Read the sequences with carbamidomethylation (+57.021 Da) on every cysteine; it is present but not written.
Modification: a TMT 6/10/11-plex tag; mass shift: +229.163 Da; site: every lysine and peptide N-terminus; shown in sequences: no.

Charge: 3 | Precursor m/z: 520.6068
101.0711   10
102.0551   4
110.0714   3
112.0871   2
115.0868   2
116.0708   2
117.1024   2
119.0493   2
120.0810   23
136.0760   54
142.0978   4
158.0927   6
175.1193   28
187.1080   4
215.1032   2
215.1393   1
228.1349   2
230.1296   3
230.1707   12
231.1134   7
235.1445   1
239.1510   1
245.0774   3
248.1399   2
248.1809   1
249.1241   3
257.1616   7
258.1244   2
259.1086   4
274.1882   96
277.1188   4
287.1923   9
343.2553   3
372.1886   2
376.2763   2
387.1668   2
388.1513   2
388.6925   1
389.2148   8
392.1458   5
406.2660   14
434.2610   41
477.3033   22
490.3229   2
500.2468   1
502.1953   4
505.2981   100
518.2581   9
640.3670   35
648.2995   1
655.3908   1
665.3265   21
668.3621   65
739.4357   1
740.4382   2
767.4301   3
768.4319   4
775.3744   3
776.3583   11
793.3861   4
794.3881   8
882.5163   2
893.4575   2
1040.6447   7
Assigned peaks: 175.1193 = y1+ +R | 274.1882 = y2+ +V | 389.2148 = y3+ +D | 518.2581 = y4+ +E | 665.3265 = y5+ +F | 793.3861 = y6+ +Q | 287.1923 = b1+ +G | 434.2610 = b2+ +F | 505.2981 = b3+ +A | 668.3621 = b4+ +Y | 767.4301 = b5+ +V | 158.0927 = y1-NH3+ | 257.1616 = y2-NH3+ | 372.1886 = y3-NH3+ | 500.2468 = y4-H2O+ | 648.2995 = y5-NH3+ | 775.3744 = y6-H2O+ | 776.3583 = y6-NH3+ | 406.2660 = a2+ | 477.3033 = a3+ | 640.3670 = a4+ | 739.4357 = a5+ | 187.1080 = DV-CO internal | 215.1032 = DV internal | 228.1349 = VQ internal | 245.0774 = ED internal | 249.1241 = FE-CO internal | 259.1086 = FE-H2O internal | 277.1188 = FE internal | 392.1458 = FED internal | 101.0711 = immonium Q | 102.0551 = immonium E | 112.0871 = immonium R-NH3 | 120.0810 = immonium F | 136.0760 = immonium Y | 230.1707 = cleaved tag
Call: GFAYVQFEDVR
Match confidence: very strong, 99%
Formula: C70[13C]4H107N16[15N]O20
Theoretical neutral mass: 1558.7983 Da
Mass error: +0.2 ppm
Matched intensity: 89%
Observed mass: 1558.799 Da

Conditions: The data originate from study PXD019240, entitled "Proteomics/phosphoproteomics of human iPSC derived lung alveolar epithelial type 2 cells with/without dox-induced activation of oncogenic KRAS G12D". The sample is from Homo sapiens. The sample: strain: iPSC line with NKX2-1 GFP and SFTPC tdTomato reporters; material: iPSC-derived alveolar epithelial type 2 cells; genotype: doxycycline-inducible KRAS G12D in AAVS1; extract: whole proteome; tmt mix: doxycycline vs vehicle. Proteins were digested with trypsin. Mass spectrometer: Q Exactive HF-X. Note that fragments of known charge are reported as if singly charged.